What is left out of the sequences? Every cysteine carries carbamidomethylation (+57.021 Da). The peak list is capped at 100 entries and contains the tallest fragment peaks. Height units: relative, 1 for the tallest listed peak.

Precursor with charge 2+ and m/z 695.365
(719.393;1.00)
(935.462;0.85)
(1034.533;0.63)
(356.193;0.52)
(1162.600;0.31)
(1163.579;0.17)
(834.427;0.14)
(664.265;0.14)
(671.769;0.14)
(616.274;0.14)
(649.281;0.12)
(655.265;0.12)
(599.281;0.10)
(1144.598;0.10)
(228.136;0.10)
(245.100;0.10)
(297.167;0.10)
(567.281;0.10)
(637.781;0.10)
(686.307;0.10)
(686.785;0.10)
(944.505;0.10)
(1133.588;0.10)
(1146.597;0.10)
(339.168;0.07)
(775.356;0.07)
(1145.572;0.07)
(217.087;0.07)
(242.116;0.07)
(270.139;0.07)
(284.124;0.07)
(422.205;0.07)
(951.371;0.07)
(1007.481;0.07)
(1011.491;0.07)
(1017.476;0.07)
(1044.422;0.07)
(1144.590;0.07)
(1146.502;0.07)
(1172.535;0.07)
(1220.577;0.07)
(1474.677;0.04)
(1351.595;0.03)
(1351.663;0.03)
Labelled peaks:
b2	228.136
b3-NH3	339.168
b3	356.193
y7	719.393
y8	834.427
y9	935.462
y10	1034.533
y11-H2O	1144.590
y11-NH3	1145.572
y11	1162.600
Possible sequences: {"NLQVTDPSTSSLK": "fairly confident, 90%"}
PTMs: none | Elemental formula: C58H100N16O23 | Theoretical neutral mass: 1388.7147 Da | Share of listed intensity explained: 56% | Bond coverage: 5 of 12 | Residues the ladder does not order: N1-L2, P7-K13

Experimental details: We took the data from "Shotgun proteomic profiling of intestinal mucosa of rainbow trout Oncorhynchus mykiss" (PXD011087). Sample: Oncorhynchus mykiss. Conditions of this sample: material: posterior intestinal mucosa; treatment: mock exposure (sterile tryptic soya broth); time: 3 days post exposure; extract: FASP tryptic digest. The proteins were cleaved with trypsin. Acquired on TripleTOF 5600.